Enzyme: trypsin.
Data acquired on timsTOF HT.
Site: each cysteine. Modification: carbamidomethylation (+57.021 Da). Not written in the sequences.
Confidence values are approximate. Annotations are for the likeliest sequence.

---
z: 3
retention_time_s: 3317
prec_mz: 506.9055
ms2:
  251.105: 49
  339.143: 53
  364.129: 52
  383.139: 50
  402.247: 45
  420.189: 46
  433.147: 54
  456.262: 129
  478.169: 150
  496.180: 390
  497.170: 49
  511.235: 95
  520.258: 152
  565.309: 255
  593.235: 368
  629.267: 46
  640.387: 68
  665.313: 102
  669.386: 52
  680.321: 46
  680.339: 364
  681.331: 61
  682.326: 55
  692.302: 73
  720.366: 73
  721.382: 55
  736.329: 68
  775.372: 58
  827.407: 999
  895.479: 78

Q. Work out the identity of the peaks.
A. y3 +VQR at 402.247 | y4 +Y at 565.309 | y5 +D at 680.339 | y6 +F at 827.407 | b4 at 496.180 | b5 +P at 593.235 | b6 +V at 692.302 | b7(2+) +F at 420.189 | b3-H2O at 364.129 | b4-H2O at 478.169

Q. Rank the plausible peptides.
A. EHDNPVFDYVQR
Match confidence: 99%

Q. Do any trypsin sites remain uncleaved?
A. None were missed.

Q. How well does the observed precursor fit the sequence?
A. The m/z calculates to 506.9039, so the error is +3.1 ppm.

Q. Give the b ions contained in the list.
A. b4, b5, b6 and b7.

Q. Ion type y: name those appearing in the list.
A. y3, y4, y5 and y6.